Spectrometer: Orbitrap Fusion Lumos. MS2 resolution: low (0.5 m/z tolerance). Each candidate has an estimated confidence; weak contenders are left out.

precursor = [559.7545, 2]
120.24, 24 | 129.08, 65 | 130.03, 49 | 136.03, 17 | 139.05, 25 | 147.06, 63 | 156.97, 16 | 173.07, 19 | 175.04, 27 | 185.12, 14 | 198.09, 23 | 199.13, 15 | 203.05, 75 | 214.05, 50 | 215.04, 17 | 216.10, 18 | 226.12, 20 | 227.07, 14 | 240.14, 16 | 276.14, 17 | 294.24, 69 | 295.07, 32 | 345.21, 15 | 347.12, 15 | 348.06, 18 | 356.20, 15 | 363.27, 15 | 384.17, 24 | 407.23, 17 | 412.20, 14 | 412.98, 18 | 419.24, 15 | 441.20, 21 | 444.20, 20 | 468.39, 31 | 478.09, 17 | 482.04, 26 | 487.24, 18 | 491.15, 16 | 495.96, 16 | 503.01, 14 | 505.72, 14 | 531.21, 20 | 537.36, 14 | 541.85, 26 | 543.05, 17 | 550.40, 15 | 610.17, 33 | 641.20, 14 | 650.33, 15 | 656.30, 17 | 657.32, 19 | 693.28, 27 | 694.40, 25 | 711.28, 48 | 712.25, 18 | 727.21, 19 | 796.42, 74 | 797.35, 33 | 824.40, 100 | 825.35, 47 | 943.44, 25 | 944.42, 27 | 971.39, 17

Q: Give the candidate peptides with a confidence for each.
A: M[Oxidation]M[Oxidation]PASQFFK (prob. 0.99)

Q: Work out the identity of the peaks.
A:
  129.08 y1-H2O
  147.06 y1
  276.14 y2-H2O
  294.24 y2
  441.20 y3
  656.30 y5
  824.40 y7
  944.42 a8
  971.39 y8

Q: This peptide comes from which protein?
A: Cytosolic 10-formyltetrahydrofolate dehydrogenase (Aldh1l1, P28037), residues 299 to 307.